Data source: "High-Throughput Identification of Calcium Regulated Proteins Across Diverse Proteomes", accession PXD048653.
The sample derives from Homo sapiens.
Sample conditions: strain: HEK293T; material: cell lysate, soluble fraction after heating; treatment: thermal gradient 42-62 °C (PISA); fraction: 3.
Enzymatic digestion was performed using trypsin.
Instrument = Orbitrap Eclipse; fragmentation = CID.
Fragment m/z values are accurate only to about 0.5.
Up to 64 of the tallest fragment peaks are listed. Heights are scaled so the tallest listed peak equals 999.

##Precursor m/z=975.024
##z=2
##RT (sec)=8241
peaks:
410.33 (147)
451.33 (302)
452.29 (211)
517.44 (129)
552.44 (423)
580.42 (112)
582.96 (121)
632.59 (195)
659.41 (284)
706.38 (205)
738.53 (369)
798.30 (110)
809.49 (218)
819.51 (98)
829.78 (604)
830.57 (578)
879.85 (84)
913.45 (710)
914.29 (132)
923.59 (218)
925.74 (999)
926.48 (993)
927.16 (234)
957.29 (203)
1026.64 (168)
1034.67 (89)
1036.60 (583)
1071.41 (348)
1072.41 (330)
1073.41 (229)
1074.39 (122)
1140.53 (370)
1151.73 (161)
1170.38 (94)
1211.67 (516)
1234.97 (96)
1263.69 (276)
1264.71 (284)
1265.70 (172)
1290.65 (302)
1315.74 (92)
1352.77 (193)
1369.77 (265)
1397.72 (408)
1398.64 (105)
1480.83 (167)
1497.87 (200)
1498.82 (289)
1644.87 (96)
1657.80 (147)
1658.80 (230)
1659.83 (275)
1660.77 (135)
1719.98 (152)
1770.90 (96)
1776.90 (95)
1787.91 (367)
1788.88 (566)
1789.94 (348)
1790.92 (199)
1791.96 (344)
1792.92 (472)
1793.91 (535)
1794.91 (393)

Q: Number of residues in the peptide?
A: 10 amino acid residues.

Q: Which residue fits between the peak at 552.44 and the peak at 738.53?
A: The gap amounts to 186.09; the matching residue is tryptophan (W) at residue mass 186.08.

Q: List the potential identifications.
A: (+304.21)-FQW(+31.99)DLNAWTK(+304.21) (0.90)

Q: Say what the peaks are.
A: 451.33: y1, 452.29: b1, 552.44: y2, 580.42: b2, 738.53: y3, 798.30: b3, 809.49: y4, 913.45: b4, 914.29: b4 isotope, 923.59: y5, 1026.64: b5, 1036.60: y6, 1140.53: b6, 1151.73: y7, 1211.67: b7, 1352.77: y8-17, 1369.77: y8, 1397.72: b8, 1398.64: b8 isotope, 1480.83: b9-18 or y9-17, 1497.87: y9, 1498.82: b9

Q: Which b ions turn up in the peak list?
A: b1, b2, b3, b4, b5, b6, b7, b8 and b9.

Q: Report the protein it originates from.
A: Transcription intermediary factor 1-beta (TRIM28, Q13263), residues 391 to 400.

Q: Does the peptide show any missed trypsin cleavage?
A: Zero.

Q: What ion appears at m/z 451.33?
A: m/z 451.33 is assigned as y1, that is, the last residue (K), charge 1+.